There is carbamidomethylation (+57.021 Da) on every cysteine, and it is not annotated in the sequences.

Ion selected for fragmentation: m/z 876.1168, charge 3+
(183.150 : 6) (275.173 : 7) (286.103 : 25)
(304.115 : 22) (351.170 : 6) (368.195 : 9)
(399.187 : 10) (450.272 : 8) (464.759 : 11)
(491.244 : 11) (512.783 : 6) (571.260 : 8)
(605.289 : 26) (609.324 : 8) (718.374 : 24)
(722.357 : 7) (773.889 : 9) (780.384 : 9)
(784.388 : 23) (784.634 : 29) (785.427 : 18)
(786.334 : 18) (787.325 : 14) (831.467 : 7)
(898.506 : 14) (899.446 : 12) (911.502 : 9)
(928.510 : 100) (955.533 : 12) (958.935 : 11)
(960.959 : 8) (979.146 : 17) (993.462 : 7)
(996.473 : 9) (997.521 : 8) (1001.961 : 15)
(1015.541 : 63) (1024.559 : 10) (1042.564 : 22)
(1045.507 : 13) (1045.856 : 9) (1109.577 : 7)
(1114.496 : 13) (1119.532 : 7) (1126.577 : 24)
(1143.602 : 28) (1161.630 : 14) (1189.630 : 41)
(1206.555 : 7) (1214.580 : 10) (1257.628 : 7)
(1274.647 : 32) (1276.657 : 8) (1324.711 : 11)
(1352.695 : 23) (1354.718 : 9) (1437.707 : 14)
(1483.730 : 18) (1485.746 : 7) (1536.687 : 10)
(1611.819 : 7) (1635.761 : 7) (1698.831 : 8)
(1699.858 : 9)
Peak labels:
- 275.173: y2 +QK
- 491.244: y4 +SE
- 605.289: y5 +N
- 718.374: y6 +L
- 928.510: y8 +PL
- 464.759: y8^2
- 1015.541: y9 +S
- 1143.602: y10 +Q
- 1274.647: y11 +M
- 1437.707: y12 +Y
- 785.427: b7
- 898.506: b8 +L
- 955.533: b9 +G
- 1042.564: b10 +S
- 1189.630: b11 +F
- 1352.695: b12 +Y
- 1483.730: b13 +M
- 1698.831: b15 +QS
- 1126.577: y10-17
- 1257.628: y11-17
- 1024.559: b10-18
- 512.783: b10-18^2
- 1324.711: a12
Peptide: LRATTQNLGSFYMQSPLLNSEQK
Probability: 0.99
Formula: C114H184N32O37S | Mass error: +2.5 ppm | Intensity explained: 54% | Cleavages seen: 13 of 22 | Source protein: Zinc finger protein 518A (ZNF518A, Q6AHZ1) | Location: 905-927 | Organism: Homo sapiens | Precursor neutral mass: 2625.329 Da | Stretches of unproven order: L1-N7, P16-L17, S20-E21, Q22-K23

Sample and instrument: The biological material was derived from Homo sapiens. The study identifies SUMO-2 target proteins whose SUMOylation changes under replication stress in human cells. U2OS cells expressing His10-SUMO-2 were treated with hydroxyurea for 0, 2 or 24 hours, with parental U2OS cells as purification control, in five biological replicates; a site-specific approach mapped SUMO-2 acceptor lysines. Recorded for this sample: strain: U2OS; treatment: hydroxyurea; time: 24 h; extract: His10-SUMO-2 conjugate purification (denaturing). The proteins underwent trypsin digestion. Precursor fragmentation: HCD.